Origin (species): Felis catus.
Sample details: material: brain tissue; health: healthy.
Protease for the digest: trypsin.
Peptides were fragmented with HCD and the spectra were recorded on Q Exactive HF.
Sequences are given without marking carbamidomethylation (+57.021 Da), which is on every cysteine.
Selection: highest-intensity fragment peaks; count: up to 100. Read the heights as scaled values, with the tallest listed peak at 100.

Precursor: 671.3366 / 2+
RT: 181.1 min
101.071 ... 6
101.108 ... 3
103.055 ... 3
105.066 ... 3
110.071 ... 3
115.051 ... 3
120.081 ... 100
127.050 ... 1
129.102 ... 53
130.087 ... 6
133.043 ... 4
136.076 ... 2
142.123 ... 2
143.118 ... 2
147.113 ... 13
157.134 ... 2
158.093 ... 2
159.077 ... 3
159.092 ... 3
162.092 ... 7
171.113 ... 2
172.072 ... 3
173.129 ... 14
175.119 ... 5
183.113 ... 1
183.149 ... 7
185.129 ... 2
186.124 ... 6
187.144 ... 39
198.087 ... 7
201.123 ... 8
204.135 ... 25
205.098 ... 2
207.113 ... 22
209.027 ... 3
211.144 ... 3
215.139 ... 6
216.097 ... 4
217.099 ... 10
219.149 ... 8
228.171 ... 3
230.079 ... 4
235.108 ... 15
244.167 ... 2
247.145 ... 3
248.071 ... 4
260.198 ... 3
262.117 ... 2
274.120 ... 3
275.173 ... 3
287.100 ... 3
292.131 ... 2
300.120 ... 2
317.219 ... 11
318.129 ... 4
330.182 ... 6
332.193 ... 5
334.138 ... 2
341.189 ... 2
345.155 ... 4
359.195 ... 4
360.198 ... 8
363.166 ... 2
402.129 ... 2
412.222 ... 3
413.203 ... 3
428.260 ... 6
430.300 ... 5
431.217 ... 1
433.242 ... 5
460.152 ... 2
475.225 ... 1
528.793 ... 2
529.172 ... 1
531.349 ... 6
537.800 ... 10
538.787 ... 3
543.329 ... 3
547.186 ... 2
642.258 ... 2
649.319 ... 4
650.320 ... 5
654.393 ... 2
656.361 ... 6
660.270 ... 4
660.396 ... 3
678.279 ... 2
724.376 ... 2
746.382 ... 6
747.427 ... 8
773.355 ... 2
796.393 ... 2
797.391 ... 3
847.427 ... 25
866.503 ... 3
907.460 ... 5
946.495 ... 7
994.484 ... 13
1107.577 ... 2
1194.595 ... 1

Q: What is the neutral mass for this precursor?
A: With 1.00728 as the proton mass, (m/z − 1.00728) × 2 = 1340.659 Da.

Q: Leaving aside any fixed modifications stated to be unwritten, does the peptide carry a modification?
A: None to report.

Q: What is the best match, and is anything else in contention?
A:
* FSLSCSETLLGK	0.99

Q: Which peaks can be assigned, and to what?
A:
m/z 120.081: imm F
m/z 129.102: y1-H2O+
m/z 204.135: y2+
m/z 207.113: a2+
m/z 235.108: b2+
m/z 994.484: y9+
m/z 147.113: y1+
m/z 317.219: y3+
m/z 217.099: b2-H2O+
m/z 747.427: y7+
m/z 186.124: y2-H2O+
m/z 330.182: b3-H2O+
m/z 531.349: y5+
m/z 130.087: y1-NH3+
m/z 907.460: y8+
m/z 430.300: y4+
m/z 133.043: imm C(cam)
m/z 318.129: SET internal
m/z 101.108: imm K
m/z 660.396: y6+
m/z 1107.577: y10+
m/z 300.120: SET-H2O internal
m/z 431.217: SETL internal
m/z 1194.595: y11+

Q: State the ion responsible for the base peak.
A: Ion: imm F. m/z: 120.081. Corresponds to the immonium ion of phenylalanine.

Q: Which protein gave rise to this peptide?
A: Guanine deaminase (GDA, A0ABI7ZYE9), residues 214 to 225.

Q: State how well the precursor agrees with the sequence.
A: Compared with the calculated m/z (671.3396), the error amounts to -4.4 ppm.

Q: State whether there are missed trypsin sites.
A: Count: 0.